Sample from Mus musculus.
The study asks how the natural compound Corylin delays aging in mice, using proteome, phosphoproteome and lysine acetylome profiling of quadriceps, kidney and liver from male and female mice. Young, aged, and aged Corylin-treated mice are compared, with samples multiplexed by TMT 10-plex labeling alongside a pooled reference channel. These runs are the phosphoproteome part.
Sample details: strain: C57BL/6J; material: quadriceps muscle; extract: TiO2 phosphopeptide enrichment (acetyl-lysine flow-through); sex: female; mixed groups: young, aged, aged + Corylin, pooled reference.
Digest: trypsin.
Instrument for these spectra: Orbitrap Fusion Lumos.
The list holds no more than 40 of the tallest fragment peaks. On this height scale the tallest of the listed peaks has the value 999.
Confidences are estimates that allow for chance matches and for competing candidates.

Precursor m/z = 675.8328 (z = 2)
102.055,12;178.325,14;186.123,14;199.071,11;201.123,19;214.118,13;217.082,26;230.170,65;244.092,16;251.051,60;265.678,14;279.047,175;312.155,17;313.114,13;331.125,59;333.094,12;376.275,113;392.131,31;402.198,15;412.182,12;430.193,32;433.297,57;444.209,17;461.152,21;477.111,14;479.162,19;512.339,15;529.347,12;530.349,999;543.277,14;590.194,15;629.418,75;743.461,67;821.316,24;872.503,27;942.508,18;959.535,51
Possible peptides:
- C[Methylthio]EISENVPGK[TMT6plex], probability 0.99
Mods: methylthio (MMTS) blocking on C1 and a TMT 6/10/11-plex tag on K10; Elemental formula: C53[13C]4H96N13[15N]O19S2; Precursor mass error: -0.9 ppm; Backbone bonds with an ion: 8 of 9; Taxon: Mus musculus
Peak assignments: 530.349 -> y(3), 279.047 -> b(2), 376.275 -> y(1), 629.418 -> y(4), 743.461 -> y(5), 230.170 -> intact tag, 251.051 -> a(2), 331.125 -> internal-SEN, 433.297 -> y(2), 959.535 -> y(7), 430.193 -> internal-SENV, 392.131 -> b(3), 872.503 -> y(6), 217.082 -> internal-SE, 821.316 -> b(7), 461.152 -> b(4)-18, 201.123 -> internal-IS, 479.162 -> b(4), 942.508 -> y(7)-17, 444.209 -> internal-ISEN, 244.092 -> internal-EN, 590.194 -> b(5)-18, 512.339 -> y(3)-18, 186.123 -> internal-NV-28, 214.118 -> internal-NV, 313.114 -> internal-SEN-18, 102.055 -> immonium E, 199.071 -> internal-SE-18